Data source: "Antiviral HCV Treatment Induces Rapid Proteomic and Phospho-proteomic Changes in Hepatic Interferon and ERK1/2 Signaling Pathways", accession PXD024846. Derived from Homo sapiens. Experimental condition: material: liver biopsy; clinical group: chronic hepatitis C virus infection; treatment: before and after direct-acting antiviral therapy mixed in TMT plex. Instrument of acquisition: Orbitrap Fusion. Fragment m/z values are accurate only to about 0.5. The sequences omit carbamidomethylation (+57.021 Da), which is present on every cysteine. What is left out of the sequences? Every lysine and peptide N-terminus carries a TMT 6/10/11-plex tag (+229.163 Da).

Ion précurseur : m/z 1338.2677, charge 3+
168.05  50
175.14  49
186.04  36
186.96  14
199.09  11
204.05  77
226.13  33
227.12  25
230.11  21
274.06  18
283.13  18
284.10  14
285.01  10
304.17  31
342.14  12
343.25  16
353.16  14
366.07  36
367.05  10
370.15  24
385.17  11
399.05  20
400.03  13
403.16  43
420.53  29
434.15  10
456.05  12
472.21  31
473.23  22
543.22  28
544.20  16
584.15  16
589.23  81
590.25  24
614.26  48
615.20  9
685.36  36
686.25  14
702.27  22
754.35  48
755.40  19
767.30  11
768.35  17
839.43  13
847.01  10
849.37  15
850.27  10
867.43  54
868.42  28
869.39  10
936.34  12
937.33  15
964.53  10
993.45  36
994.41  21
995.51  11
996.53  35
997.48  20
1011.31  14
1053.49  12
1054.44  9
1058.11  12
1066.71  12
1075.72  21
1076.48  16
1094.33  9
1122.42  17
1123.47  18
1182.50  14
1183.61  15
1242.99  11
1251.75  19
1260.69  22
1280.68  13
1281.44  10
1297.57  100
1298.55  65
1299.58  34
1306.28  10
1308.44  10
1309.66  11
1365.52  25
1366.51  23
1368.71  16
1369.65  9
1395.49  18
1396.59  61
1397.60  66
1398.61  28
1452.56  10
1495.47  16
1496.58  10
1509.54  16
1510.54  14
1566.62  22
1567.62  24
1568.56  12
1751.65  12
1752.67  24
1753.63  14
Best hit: LEAAAS(+79.97)IEGEDVPQGSPEGDGQGGSGGEEGSFIWVER - 99%
Modifications: phosphorylation on S6
Theoretical neutral mass: 4011.7850 Da
Precursor error: -0.9 ppm
Bonds covered: 22 of 36
Species: Homo sapiens
Order not fixed by the main ion series: L1-E2, S6-E8, G9-D11, V12-S16, P17-D20, G21-Q22, G27-E28
Peaks accounted for: 175.14 is y1, 304.17 is y2, 343.25 is b1 or b5++, 385.17 is y3-H2O, 403.16 is y3, 472.21 is b2, 543.22 is b3, 589.23 is y4, 590.25 is y4 13C, 614.26 is b4, 615.20 is b4 13C, 685.36 is b5, 686.25 is b5 13C, 702.27 is y5, 754.35 is b6-H3PO4, 755.40 is b6-H3PO4 13C, 849.37 is y6, 850.27 is y6 13C, 867.43 is b7-H3PO4, 868.42 is b7-H3PO4 13C, 936.34 is y7, 993.45 is y8, 994.41 is y8 13C, 996.53 is b8-H3PO4 or b18-H3PO4++, 1053.49 is b9-H3PO4, 1054.44 is b9-H3PO4 13C, 1075.72 is y21++, 1094.33 is b8, 1122.42 is y9, 1123.47 is a9, 1182.50 is b10-H3PO4, 1297.57 is b11-H3PO4, 1298.55 is b11-H3PO4 13C, 1308.44 is y11, 1309.66 is y26++, 1365.52 is y12, 1366.51 is y12 13C, 1395.49 is b11, 1396.59 is b12-H3PO4, 1397.60 is b28-H3PO4++, 1452.56 is y13, 1509.54 is y14, 1566.62 is y15, 1567.62 is y15 13C, 1751.65 is y17